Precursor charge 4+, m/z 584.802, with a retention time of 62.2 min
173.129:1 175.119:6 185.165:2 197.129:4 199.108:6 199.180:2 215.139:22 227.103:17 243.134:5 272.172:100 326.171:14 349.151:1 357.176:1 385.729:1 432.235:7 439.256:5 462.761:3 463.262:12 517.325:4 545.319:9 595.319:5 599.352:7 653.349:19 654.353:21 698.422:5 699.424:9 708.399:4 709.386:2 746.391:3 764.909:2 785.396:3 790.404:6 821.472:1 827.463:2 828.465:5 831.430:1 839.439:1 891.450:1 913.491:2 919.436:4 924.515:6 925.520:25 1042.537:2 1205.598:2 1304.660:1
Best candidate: RFQIMNEIVYEKIMEHAGK (probable)
PTMs: none
Theoretical neutral mass: 2335.1817 Da
Bonds covered: 9 of 18
Protein's organism: Mus musculus
Observed mass: 2335.179 Da
Residues the ladder does not order: R1-Q3, M5-N6, I13-K19
Annotation: 432.235 [b3]; 517.325 [a4]; 545.319 [b4]; 709.386 [y12++]; 785.396 [y7]; 790.404 [b6]; 891.450 [a7]; 913.491 [y8]; 919.436 [b7]; 1042.537 [y9]; 1205.598 [y10]; 1304.660 [y11]
Probable second peptide in the scan: EIPEVLVDPR (2+, m/z 583.82): 175.119 [y1]; 243.134 [b2]; 272.172 [y2]; 599.352 [y5]; 698.422 [y6]; 827.463 [y7]; 924.515 [y8]

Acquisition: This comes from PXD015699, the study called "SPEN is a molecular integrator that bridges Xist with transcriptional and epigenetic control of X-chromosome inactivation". The origin of the sample is Mus musculus. The sample: material: nuclear extract; extract: GFP-trap immunoprecipitate. The peptides result from digestion with trypsin. Instrument: Q Exactive HF-X, HCD.